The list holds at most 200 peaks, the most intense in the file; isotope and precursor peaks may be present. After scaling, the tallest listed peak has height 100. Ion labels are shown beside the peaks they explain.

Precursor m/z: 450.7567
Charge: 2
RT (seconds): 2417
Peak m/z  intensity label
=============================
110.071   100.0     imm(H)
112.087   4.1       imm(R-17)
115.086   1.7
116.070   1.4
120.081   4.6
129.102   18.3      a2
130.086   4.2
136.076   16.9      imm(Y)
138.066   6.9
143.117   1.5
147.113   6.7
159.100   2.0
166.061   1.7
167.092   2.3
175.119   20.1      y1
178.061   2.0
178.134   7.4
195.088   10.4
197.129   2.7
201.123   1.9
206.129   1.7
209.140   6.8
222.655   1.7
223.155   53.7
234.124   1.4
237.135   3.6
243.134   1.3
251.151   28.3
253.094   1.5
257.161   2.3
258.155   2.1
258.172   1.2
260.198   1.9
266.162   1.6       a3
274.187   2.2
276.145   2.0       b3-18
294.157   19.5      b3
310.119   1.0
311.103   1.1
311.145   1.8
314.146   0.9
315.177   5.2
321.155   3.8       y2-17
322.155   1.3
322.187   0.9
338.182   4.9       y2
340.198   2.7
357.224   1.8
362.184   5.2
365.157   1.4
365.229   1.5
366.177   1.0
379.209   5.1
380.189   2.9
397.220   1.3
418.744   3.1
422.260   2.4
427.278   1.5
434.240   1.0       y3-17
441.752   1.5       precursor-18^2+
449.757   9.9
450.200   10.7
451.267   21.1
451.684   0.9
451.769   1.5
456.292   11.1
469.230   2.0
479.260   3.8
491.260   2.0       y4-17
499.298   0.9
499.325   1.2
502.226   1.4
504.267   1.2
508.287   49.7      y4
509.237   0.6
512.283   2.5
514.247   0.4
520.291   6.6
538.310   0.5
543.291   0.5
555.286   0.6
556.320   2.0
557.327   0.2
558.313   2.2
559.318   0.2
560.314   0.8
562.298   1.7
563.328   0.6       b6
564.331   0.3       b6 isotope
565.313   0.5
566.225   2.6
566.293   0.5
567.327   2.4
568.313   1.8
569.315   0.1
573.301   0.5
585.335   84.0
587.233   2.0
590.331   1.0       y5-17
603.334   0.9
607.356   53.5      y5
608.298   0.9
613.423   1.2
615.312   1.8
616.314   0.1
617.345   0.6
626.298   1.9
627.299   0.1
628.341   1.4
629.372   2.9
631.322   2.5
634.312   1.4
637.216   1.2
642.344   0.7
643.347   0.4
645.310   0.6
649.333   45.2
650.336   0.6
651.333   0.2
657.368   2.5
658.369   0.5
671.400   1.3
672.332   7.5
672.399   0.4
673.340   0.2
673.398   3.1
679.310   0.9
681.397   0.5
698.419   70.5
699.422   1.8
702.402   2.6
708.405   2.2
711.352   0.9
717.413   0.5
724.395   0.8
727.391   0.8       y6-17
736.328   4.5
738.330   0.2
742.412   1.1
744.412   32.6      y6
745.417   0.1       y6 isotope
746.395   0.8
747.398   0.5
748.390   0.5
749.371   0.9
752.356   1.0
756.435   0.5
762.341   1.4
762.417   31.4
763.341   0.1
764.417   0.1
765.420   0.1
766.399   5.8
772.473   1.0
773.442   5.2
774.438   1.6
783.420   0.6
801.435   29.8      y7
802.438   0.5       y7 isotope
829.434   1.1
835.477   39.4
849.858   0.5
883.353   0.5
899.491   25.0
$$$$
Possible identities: {"VGHVGLYR": "99%"}
Mods: none; Bond coverage: 6 of 7; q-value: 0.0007; Stretches of unproven order: G5-L6
Probably mixed in: HIEVM[+15.9949]VR [z=2] - 251.151 [b2]; 274.187 [y2]; 479.260 [b4]; 520.291 [y4]; 626.298 [b5]; 649.333 [y5]; 762.417 [y6]

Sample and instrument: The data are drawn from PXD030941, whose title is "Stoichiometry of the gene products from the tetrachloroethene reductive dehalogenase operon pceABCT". Proteolysis was carried out with trypsin. The spectra were recorded on Orbitrap Exploris 480.